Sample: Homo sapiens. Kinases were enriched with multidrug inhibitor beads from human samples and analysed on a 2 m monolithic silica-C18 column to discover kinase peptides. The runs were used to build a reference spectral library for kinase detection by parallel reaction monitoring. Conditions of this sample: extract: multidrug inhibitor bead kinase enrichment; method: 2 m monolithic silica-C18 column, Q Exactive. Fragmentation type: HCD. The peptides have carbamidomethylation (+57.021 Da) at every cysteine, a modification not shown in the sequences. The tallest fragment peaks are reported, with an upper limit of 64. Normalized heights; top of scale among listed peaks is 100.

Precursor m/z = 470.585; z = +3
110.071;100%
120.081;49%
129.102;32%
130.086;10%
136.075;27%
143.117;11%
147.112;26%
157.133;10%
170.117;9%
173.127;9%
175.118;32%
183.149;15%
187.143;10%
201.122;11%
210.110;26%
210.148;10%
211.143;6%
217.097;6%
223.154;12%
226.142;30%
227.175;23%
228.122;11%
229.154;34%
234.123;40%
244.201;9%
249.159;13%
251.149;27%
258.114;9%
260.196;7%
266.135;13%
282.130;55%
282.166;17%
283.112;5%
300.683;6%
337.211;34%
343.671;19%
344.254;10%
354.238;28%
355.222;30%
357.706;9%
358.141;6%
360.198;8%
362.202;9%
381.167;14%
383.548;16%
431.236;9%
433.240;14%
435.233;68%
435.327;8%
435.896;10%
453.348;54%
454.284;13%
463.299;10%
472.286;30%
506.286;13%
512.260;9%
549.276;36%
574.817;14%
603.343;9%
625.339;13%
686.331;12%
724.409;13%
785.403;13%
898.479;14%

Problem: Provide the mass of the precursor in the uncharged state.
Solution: 1408.733 Da, calculated as (m/z − 1.00728) × 3.

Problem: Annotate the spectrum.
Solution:
imm(H)	110.071
imm(F)	120.081
imm(Y)	136.075
y1	175.118
a2	234.123
y5^2	343.671
b3-H2O	381.167
y9^3	383.548
b7^2	431.236
y3	435.233
HLIV internal	463.299
y8^2	506.286
b4	512.260
y4	549.276
y9^2	574.817
b5	625.339
y5	686.331
b6	724.409
y6	785.403
y7	898.479

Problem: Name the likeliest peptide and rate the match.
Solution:
1) NFHLIVHNPYR, confident, 99%